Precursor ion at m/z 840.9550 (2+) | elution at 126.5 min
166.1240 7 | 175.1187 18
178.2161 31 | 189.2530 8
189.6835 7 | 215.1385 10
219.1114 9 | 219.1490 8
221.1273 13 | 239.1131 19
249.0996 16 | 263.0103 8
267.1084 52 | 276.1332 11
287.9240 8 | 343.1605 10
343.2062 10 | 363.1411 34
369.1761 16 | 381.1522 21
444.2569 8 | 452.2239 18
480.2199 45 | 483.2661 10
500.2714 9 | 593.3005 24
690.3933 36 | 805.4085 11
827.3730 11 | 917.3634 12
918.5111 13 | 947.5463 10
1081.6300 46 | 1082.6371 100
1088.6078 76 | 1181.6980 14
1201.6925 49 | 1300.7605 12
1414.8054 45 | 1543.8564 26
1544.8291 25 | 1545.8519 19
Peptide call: HENVIGLLDVFTPAR
Reliability: 0.99
Mods: none
Molecular formula: C76H121N21O22
Precursor mass error: -2.4 ppm
Intensity explained: 57%
Cleavages seen: 10 of 14
Protein: Mitogen-activated protein kinase 14 (MAPK14, Q16539)
Residues: 80-94
Protein's organism: Homo sapiens
Precursor neutral mass: 1679.895 Da
Order not fixed by the main ion series: G6-L7, L8-D9, V10-F11, P13-A14
Annotation: 175.1187 y1 | 239.1131 a2 | 249.0996 b2-H2O | 267.1084 b2 | 343.1605 int. ENV | 343.2062 y3 | 363.1411 b3-H2O | 381.1522 b3 | 444.2569 y4 | 452.2239 a4 | 480.2199 b4 | 593.3005 b5 | 690.3933 y6 | 918.5111 y8 | 1088.6078 y10 | 1201.6925 y11 | 1300.7605 y12 | 1414.8054 y13 | 1543.8564 y14

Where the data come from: Species: Homo sapiens. Sample conditions: material: retinal pigment epithelium, organelle-enriched fraction; clinical group: early AMD (Minnesota Grading System stage 2). Peptides were generated by digestion with trypsin. Run on Orbitrap Fusion Lumos.